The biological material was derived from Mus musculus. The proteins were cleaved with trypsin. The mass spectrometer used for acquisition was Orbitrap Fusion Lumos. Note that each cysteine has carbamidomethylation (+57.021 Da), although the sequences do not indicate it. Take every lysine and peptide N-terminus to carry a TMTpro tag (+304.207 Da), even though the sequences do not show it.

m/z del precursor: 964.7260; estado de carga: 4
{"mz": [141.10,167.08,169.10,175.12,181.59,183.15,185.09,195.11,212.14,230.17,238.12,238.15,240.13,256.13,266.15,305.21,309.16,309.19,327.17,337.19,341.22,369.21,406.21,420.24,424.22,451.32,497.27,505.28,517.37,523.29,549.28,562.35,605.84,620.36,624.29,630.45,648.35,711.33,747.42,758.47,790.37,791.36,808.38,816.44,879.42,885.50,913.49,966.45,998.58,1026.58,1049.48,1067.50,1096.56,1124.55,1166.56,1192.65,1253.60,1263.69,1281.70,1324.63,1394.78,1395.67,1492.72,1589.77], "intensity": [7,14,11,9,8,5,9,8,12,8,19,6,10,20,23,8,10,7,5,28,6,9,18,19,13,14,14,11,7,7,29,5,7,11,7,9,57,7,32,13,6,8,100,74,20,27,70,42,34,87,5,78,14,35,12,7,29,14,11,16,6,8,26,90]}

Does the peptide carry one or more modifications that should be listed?
Yes. What should be reported: phosphorylation on S5.

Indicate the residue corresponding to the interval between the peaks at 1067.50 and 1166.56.
That is a gap of 99.06, so it matches valine (V) (residue mass 99.07).

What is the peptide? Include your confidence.
DEVVS[+79.9663]PLPSALQGSSGSLSAPPAASVTSAPSTSSSSR (0.99)

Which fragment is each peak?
{"141.10": "internal AP-CO", "167.08": "internal PS-H2O", "169.10": "internal AP", "175.12": "y1", "185.09": "internal PS", "195.11": "internal PP", "238.12": "internal PSA-H2O", "240.13": "internal PAA", "256.13": "internal PSA", "266.15": "internal APP", "305.21": "intact tag", "327.17": "internal PAAS", "337.19": "internal APPA", "369.21": "internal LPSA", "420.24": "b1", "424.22": "internal PPAAS", "497.27": "internal PSALQ", "523.29": "internal PPAASV", "549.28": "b2", "620.36": "a3", "624.29": "y6", "648.35": "b3", "711.33": "y7", "747.42": "b4", "790.37": "y8-H2O", "791.36": "y8-NH3", "808.38": "y8", "816.44": "b5-H3PO4", "879.42": "y9", "913.49": "b6-H3PO4", "966.45": "y10", "1026.58": "b7-H3PO4", "1049.48": "y11-H2O", "1067.50": "y11", "1096.56": "a7", "1124.55": "b7", "1166.56": "y12", "1253.60": "y13", "1281.70": "b10-H3PO4", "1324.63": "y14", "1394.78": "b11-H3PO4", "1395.67": "y15", "1492.72": "y16", "1589.77": "y17"}

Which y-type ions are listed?
y1, y6, y7, y8, y9, y10, y11, y12, y13, y14, y15, y16 and y17.

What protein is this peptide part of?
7SK snRNA methylphosphate capping enzyme (Mepce, Q8K3A9), residues 303 to 339.

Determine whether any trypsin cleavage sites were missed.
Missed cleavages: none.